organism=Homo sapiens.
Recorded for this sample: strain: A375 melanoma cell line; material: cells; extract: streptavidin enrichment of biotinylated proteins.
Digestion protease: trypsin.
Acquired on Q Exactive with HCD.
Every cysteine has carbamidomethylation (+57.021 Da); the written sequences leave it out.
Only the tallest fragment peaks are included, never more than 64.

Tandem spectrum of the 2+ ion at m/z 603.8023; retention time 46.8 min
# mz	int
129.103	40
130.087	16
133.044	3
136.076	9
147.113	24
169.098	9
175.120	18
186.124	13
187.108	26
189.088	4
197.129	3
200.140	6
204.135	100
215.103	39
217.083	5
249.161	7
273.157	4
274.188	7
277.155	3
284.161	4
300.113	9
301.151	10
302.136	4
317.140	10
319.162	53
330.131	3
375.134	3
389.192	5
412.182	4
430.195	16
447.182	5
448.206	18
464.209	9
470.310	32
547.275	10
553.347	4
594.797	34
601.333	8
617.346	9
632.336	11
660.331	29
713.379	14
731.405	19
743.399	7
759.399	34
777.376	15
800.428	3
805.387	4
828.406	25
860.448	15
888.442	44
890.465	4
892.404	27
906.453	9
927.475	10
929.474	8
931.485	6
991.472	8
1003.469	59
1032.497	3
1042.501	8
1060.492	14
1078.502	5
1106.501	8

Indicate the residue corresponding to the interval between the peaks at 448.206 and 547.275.
The peaks are 99.069 apart, matching valine (V) with residue mass 99.068.

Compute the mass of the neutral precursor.
It is 1205.590 Da, since (m/z − 1.00728) × 2 gives that value.

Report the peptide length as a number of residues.
10 residues.

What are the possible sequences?
CRFPVVEN[Deamidated]GK, probability 0.99

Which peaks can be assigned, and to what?
129.103	y(1)-H2O
130.087	y(1)-NH3
133.044	a(1)
147.113	y(1)
186.124	y(2)-H2O
187.108	y(2)-NH3
197.129	internal PV
204.135	y(2)
300.113	b(2)-NH3
301.151	y(3)-H2O
302.136	y(3)-NH3
317.140	b(2)
319.162	y(3)
430.195	y(4)-H2O
447.182	b(3)-NH3
448.206	y(4)
464.209	b(3)
547.275	y(5)
594.797	prec-H2O++
632.336	a(5)
660.331	b(5)
731.405	a(6)
743.399	y(7)
759.399	b(6)
860.448	a(7)
888.442	b(7)
890.465	y(8)
1003.469	b(8)
1032.497	a(9)
1060.492	b(9)